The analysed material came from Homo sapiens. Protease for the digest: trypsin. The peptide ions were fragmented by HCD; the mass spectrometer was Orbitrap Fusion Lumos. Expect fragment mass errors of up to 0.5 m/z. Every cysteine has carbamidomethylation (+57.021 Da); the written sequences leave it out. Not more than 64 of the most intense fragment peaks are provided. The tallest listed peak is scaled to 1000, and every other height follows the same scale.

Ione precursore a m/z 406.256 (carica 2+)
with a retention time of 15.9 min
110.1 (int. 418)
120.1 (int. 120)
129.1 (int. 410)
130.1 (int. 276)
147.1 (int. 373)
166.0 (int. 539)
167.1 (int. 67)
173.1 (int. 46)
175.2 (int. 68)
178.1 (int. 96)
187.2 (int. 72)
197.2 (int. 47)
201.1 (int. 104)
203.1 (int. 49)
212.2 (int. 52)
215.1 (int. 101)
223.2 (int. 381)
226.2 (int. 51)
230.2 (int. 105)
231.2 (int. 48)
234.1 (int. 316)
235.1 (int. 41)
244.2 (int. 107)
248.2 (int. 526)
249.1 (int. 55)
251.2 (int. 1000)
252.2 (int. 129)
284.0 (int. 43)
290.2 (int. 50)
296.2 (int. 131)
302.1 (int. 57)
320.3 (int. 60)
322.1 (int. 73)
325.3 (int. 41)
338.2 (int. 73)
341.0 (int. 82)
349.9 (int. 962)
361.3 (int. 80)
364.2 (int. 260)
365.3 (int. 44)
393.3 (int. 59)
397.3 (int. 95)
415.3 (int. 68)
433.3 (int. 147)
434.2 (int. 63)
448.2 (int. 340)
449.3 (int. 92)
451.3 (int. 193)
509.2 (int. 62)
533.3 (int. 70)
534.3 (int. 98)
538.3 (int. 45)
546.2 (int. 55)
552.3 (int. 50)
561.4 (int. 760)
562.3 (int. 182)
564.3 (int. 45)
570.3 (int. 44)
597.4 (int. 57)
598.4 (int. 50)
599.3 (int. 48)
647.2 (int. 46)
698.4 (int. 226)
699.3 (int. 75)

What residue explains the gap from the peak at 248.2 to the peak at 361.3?
It works out to 113.1, which fits leucine or isoleucine (L/I) (residue mass 113.1).

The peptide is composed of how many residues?
7 residues long.

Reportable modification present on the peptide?
No reportable modification.

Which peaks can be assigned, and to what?
147.1 y1 +K | 248.2 y2 +T | 361.3 y3 +L | 561.4 y5 +SL | 698.4 y6 +H | 349.9 y6++ | 251.2 b2 +IH | 338.2 b3 +S | 451.3 b4 +L | 564.3 b5 +L | 129.1 y1-H2O | 230.2 y2-H2O | 320.3 b3-H2O | 433.3 b4-H2O | 223.2 a2 | 397.3 precursor-H2O++ | 110.1 immonium H | 562.3 y5 iso1 | 699.3 y6 iso1

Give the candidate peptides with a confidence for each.
IHSLLTK (confident)

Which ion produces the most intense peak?
The peak at m/z 251.2 belongs to b2, i.e. the first 2 residues (IH), charge 1+.

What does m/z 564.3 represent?
The ion b5 accounts for m/z 564.3: the first 5 residues (IHSLL), charge 1+.

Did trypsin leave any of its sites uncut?
No.

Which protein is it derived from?
von Willebrand factor A domain-containing protein 3A (VWA3A, A6NCI4), residues 1123 to 1129.